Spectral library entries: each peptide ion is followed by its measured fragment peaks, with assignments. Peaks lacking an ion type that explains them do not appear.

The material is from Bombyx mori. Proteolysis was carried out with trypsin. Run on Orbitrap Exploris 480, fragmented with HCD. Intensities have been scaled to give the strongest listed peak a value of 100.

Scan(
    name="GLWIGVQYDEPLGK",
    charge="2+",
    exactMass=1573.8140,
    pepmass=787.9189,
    ions={159.0929: (100, "immonium W"), 171.1139: (5, "b2"), 204.1358: (9, "y2"), 272.1778: (14, "internal LW-CO"), 292.1313: (5, "internal QY"), 300.1728: (6, "internal LW"), 357.1948: (22, "b3"), 414.2747: (31, "y4"), 525.3083: (6, "y5-H2O"), 543.3193: (6, "y5"), 658.3516: (9, "y6"), 821.4120: (11, "y7"), 932.4464: (6, "y8-NH3"), 949.4708: (8, "y8"), 1048.5403: (5, "y9"), 1105.5616: (30, "y10"), 1218.6470: (9, "y11")}
)
Estimated probability: 99%

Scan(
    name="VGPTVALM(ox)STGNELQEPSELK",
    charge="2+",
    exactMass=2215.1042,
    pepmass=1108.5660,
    ions={181.0983: (14, "internal PT-H2O"), 199.1094: (9, "internal PT"), 238.1202: (26, "internal GPT-H2O"), 256.1312: (11, "internal GPT"), 260.1986: (12, "y2"), 314.1368: (9, "internal EPS"), 327.2053: (11, "a4"), 337.1893: (42, "b4-H2O"), 355.2003: (18, "b4"), 369.2165: (10, "internal PTVA"), 426.2716: (12, "a5"), 436.2580: (27, "b5-H2O"), 454.2665: (10, "b5"), 507.2971: (18, "b6-H2O"), 525.3069: (11, "b6"), 573.3281: (100, "y5"), 620.3804: (10, "b7-H2O"), 684.3668: (13, "y6-H2O"), 702.3723: (25, "y6"), 813.4022: (11, "y7-NH3"), 830.4327: (16, "y7"), 943.5201: (15, "y8"), 1072.5667: (9, "y9"), 1243.6281: (29, "y11"), 1344.6718: (23, "y12"), 1431.7076: (43, "y13"), 1514.7510: (26, "b15"), 1578.7421: (29, "y14"), 1627.8340: (17, "y15-CH4SO"), 1691.8386: (24, "y15"), 1698.8716: (26, "y16-CH4SO"), 1762.8757: (36, "y16")}
)
Estimated probability: 99%

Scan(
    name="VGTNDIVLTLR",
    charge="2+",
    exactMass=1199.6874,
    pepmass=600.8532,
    ions={129.1030: (29, "a2"), 157.0976: (19, "b2"), 158.0932: (14, "y1-NH3"), 175.1201: (100, "y1"), 273.1214: (14, "internal GTN"), 389.2544: (19, "y3"), 502.3380: (49, "y4"), 714.4923: (52, "y6"), 829.5210: (42, "y7"), 943.5668: (34, "y8"), 1101.6326: (38, "y10")}
)
Estimated probability: 99%

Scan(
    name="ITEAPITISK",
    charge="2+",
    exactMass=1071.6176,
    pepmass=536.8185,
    ions={129.1032: (100, "y1-H2O"), 130.0873: (35, "y1-NH3"), 147.1139: (49, "y1"), 187.1456: (66, "a2"), 197.1299: (50, "b2-H2O"), 215.1407: (44, "b2"), 234.1477: (19, "y2"), 294.1840: (22, "internal PIT-H2O"), 312.1948: (21, "internal PIT"), 448.2809: (27, "y4"), 658.4205: (58, "y6"), 729.4583: (32, "y7"), 858.5022: (35, "y8"), 959.5519: (32, "y9")}
)
Estimated probability: 99%

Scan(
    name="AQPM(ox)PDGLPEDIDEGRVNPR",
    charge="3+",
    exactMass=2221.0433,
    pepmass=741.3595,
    ions={175.1204: (4, "y1"), 183.0777: (11, "b2-NH3"), 200.1045: (16, "b2"), 217.1025: (6, "internal PM(ox)-CO"), 245.0972: (60, "internal PM(ox)"), 270.1100: (4, "internal PDG"), 272.1743: (4, "y2"), 383.1963: (4, "internal PDGL"), 414.2316: (8, "y7++"), 528.2880: (9, "y9++"), 585.7998: (4, "y10++"), 674.9958: (5, "y18+++"), 690.3414: (3, "y12-NH3++"), 698.8499: (20, "y12++"), 783.9032: (35, "y14++"), 827.4537: (9, "y7"), 841.4209: (5, "y15++"), 880.9364: (3, "y16-H2O++"), 881.4415: (5, "y16-H2O++ M+1"), 889.9450: (100, "y16++"), 979.9892: (15, "y18-CH4SO++"), 1011.9891: (11, "y18++"), 1055.5670: (5, "y9"), 1379.6604: (4, "y12-NH3")}
)
Estimated probability: 99%